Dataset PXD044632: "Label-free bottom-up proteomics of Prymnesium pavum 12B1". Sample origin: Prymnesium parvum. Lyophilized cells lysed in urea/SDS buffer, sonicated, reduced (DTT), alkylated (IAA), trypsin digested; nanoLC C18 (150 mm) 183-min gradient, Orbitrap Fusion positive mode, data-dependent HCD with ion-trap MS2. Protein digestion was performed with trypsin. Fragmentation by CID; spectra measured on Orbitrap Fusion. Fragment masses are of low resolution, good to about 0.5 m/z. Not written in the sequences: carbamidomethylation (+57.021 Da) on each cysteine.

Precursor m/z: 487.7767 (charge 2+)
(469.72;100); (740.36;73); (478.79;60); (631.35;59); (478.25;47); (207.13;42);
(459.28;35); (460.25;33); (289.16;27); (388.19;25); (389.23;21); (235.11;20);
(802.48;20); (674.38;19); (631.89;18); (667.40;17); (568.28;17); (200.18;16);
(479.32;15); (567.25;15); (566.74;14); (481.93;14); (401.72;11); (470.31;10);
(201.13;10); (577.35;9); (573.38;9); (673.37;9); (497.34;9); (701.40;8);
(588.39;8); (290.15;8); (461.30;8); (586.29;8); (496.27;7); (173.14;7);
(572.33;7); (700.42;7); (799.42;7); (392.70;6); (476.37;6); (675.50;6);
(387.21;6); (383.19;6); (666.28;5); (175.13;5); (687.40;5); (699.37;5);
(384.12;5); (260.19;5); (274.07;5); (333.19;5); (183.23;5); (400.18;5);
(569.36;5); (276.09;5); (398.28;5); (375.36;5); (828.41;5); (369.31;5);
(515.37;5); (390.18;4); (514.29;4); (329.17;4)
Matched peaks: 260.19 = y2 +LK, 460.25 = y4 +AE, 588.39 = y5 +Q, 701.40 = y6 +L, 802.48 = y7 +T, 401.72 = y7^2+, 173.14 = b2 +AT, 274.07 = b3 +T, 387.21 = b4 +L, 515.37 = b5 +Q, 586.29 = b6 +A, 828.41 = b8 +EL, 369.31 = b4-H2O, 497.34 = b5-H2O, 568.28 = b6-H2O, 687.40 = a7, 478.79 = prec-H2O^2+, 461.30 = y4 isotope
Rank 1: ATTLQAELK (99%)
Mods: none
Molecular formula: C42H75N11O15
Precursor error: -5.7 ppm
Matched intensity: 23%
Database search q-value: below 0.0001
Taxon: Prymnesium parvum
Observed mass: 973.539 Da
Stretches of unproven order: A1-T2